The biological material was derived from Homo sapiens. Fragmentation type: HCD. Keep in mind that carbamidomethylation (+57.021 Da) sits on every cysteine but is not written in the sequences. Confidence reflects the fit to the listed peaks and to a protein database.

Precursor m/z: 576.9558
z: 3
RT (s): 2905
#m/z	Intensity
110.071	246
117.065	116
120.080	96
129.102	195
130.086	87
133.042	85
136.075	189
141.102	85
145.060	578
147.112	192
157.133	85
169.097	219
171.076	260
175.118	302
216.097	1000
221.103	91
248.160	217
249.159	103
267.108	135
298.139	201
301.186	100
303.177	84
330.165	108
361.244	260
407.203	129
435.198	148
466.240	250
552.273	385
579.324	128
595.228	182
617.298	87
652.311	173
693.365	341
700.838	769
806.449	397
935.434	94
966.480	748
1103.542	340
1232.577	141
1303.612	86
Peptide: SGALPAEHCINIYQR 0.99
Modifications: only the fixed ones; Chemical formula: C74H117N23O23S; Explained intensity: 78%; Backbone bonds with an ion: 13 of 14; Protein match: Transketolase-like protein 1 (TKTL1, P51854); Precursor neutral mass: 1727.846 Da
Peak assignments: b3 216.097 | y11²⁺ 700.838 | y7 966.480 | b2 145.060 | y6 806.449 | y8²⁺ 552.273 | y5 693.365 | y8 1103.542 | y1 175.118 | y3 466.240 | H immonium 110.071 | int. PA 169.097 | int. PAE 298.139 | Y immonium 136.075 | int. PAEHC 595.228 | y10²⁺ 652.311 | int. PAEH 435.198 | y9 1232.577 | int. EH 267.108 | y4 579.324 | a2 117.065 | y10 1303.612 | int. PA-CO 141.102 | C(cam) immonium 133.042 | y2 303.177